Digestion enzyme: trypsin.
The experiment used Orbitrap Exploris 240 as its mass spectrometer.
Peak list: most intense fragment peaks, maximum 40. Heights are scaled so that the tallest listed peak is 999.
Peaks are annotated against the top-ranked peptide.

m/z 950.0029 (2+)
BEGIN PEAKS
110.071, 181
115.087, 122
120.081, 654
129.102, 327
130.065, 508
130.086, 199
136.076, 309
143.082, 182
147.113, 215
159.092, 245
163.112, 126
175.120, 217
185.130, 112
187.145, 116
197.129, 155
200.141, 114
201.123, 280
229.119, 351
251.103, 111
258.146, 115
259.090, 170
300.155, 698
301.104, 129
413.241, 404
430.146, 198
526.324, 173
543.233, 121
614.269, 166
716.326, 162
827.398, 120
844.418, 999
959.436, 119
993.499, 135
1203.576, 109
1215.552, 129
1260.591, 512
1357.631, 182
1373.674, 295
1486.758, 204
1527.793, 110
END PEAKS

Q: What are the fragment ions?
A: 844.418 = y7 | 300.155 = b3 | 1260.591 = y11 | 413.241 = b4 | 229.119 = b2 | 129.102 = y1-H2O | 1373.674 = y12 | 201.123 = a2 | 147.113 = y1 | 1486.758 = y13 | 130.086 = y1-NH3 | 526.324 = b5 | 827.398 = y7-NH3 | 959.436 = y8 | 258.146 = y2-H2O | 185.130 = internal LA | 1203.576 = y10

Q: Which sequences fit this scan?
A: DLAILLGMLDPAERDEK
ID confidence: 99%